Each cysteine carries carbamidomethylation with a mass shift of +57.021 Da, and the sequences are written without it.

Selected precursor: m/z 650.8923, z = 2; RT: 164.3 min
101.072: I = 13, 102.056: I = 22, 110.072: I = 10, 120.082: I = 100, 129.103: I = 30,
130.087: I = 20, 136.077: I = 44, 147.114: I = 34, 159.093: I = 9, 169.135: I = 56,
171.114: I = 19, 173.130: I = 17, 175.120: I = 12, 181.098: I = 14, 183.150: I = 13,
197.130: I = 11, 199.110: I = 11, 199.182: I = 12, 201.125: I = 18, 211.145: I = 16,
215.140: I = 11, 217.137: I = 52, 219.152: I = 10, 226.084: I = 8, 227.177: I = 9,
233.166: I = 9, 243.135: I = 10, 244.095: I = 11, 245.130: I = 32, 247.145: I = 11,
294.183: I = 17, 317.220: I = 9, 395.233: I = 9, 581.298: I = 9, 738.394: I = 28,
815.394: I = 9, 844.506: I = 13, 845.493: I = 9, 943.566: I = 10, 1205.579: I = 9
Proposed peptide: LPFVWDLIVAK (0.99)
Modified residues: none; Mass error: +8.4 ppm; Explained intensity: 36%; Cleavages seen: 5 of 10; Protein's organism: Candida albicans; Order taken from the database: L1-P2, W5-I8, V9-A10
Fragment annotation:
- 120.082: imm. F
- 147.114: y1
- 129.103: y1-H2O
- 130.087: y1-NH3
- 201.125: y2-NH3
- 211.145: b2
- 183.150: a2
- 844.506: y7
- 943.566: y8
- 317.220: y3
- 159.093: imm. W

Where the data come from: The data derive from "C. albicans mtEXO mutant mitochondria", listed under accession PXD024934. Sample organism: Candida albicans. The study examines how loss of the main mitochondrial RNA-degrading complex (mtEXO) changes the mitochondrial proteome of Candida albicans. Proteins from mitochondria isolated from mutant and control strains were compared by LC-MS/MS. Conditions of this sample: material: isolated mitochondria; extract: FASP trypsin digest. Cleaved with trypsin. How were the spectra acquired? On LTQ Orbitrap Elite, using HCD.